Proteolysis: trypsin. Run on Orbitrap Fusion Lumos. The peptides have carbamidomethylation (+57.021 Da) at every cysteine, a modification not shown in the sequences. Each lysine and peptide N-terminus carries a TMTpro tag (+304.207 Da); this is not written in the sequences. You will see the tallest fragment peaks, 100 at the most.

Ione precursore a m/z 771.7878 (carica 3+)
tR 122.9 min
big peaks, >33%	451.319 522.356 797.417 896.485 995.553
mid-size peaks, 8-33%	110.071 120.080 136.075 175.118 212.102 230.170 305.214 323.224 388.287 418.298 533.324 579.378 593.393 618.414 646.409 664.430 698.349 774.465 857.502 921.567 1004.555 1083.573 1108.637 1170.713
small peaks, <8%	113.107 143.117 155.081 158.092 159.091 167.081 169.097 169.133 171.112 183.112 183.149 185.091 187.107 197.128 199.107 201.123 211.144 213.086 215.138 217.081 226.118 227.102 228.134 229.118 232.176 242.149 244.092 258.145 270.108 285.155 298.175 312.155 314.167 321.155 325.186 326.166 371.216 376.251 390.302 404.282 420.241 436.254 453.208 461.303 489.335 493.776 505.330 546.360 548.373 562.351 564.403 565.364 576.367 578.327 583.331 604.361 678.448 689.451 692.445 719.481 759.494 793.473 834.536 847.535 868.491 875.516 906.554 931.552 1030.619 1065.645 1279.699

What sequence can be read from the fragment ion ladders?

The precursor's neutral mass is 2312.342 Da, given m/z 771.7878 and charge 3+.

Series: y; read from: C-terminus; start: water plus a proton (19.018):
y1 451.319: +432.301 = K(+304.21)
y2 522.356: +71.037 = A
y3 593.393: +71.037 = A
y4 664.430: +71.037 = A
y6 834.536: +170.106 = a gap that may be A + V, or G + L/I (this step gives no order)
y7 921.567: +87.031 = S
From the final y ion to the full peptide (MH+): 1391.78 = residues not identified by this step

b ions in order from the N-terminus, measured from a proton (1.007):
b1 436.254: +435.247 = M with the terminal +304.21
b3 698.349: +262.095 = a gap that may be D + F, or M + M (this step gives no order)
b4 797.417: +99.068 = V
b5 896.485: +99.068 = V
b6 995.553: +99.068 = V
b7 1108.637: +113.084 = L/I
b(n) 1279.699: +171.062 = a gap that may be G + N (this step gives no order)

Between the cleavages of b 1279.699 and y 921.567, by the precursor mass: 113.09 = L/I

What the steps support is M[262.095]VVVL[171.062]LS[170.106]AAAK; they leave the rest open. Leu and Ile weigh the same, so both are written L.

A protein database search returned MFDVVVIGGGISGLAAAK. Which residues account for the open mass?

262.095: FD, 262.095 by calculation
171.062: GGG, 171.064 by calculation
170.106: GL, 170.106 by calculation
Whole peptide: calculated 2312.342 Da, measured 2312.342.

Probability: 0.99
Peak assignments: 451.32 (y1), 522.36 (y2), 593.39 (y3), 664.43 (y4), 834.54 (y6), 921.57 (y7), 436.25 (b1), 698.35 (b3), 797.42 (b4), 896.49 (b5), 995.55 (b6), 1108.64 (b7), 1279.70 (b10), 505.33 (y2-NH3), 576.37 (y3-NH3), 857.50 (y16-NH3²⁺), 868.49 (a5), 143.12 (int IG-CO), 171.11 (int IG), 183.11 (int IS-H2O), 201.12 (int IS), 228.13 (int IGG), 242.15 (int GLA), 258.15 (int GIS), 285.16 (int IGGG), 120.08 (F immonium), 305.21 (tag ion)